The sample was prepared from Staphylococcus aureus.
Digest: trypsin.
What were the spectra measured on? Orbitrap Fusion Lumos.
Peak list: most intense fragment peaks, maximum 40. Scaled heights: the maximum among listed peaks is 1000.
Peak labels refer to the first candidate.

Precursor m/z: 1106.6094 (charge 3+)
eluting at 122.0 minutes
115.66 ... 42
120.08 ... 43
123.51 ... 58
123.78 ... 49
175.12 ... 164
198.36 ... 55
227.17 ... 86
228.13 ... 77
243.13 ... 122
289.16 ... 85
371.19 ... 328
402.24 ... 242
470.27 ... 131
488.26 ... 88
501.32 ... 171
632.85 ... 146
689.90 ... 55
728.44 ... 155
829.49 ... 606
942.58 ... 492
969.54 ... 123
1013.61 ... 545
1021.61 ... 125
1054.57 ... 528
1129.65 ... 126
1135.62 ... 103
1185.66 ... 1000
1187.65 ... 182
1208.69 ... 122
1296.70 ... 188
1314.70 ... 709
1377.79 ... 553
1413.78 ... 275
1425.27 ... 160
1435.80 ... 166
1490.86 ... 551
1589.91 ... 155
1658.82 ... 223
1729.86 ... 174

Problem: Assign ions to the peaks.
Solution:
  175.12 y(1)
  289.16 y(2)
  402.24 y(3)
  501.32 y(4)
  728.44 y(6)
  829.49 y(7)
  942.58 y(8)
  1013.61 y(9)
  1185.66 y(11)
  1314.70 y(12)
  1413.78 y(13)
  243.13 b(2)
  371.19 b(3)
  470.27 b(4)
  1054.57 b(9)
  632.85 b(11)++
  1377.79 b(12)
  1490.86 b(13)
  1589.91 b(14)
  1296.70 y(12)-H2O
  227.17 int. IL
  228.13 int. QV

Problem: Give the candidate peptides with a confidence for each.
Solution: LEQVVQSNRPILIVADEVEGDALTNIVLNR, secure, 99%

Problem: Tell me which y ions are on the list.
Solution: y1, y2, y3, y4, y6, y7, y8, y9, y11, y12 and y13.

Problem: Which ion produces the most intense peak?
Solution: That peak, m/z 1185.66, is y(11): the last 11 residues (GDALTNIVLNR), charge 1+.

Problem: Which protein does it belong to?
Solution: Chaperonin GroEL (groEL, Q08854), residues 236 to 265 (shared; other genes: 5).